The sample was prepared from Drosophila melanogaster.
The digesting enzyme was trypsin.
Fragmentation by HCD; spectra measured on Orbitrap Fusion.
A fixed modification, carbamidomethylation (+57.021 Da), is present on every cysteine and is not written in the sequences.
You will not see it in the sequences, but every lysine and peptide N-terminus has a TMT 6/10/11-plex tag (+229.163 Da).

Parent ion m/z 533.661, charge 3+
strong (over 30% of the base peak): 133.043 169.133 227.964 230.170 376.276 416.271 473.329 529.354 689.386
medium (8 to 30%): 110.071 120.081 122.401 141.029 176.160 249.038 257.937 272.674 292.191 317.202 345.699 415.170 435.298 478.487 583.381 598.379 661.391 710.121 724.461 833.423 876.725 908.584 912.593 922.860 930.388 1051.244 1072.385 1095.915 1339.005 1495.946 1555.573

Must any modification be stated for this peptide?
No, none to report.

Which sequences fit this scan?
1. SVLCPVLQPK	0.99

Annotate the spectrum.
y1: 376.276
y2: 473.329
b1: 317.202
b2: 416.271
b3: 529.354
b4: 689.386
y3-H2O: 583.381
a4: 661.391
immonium C(cam): 133.043
cleaved tag: 230.170

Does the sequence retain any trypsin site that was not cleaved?
No missed cleavages.

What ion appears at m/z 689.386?
m/z 689.386 is assigned as b4, that is, the first 4 residues (SVLC), charge 1+.

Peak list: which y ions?
y1 and y2.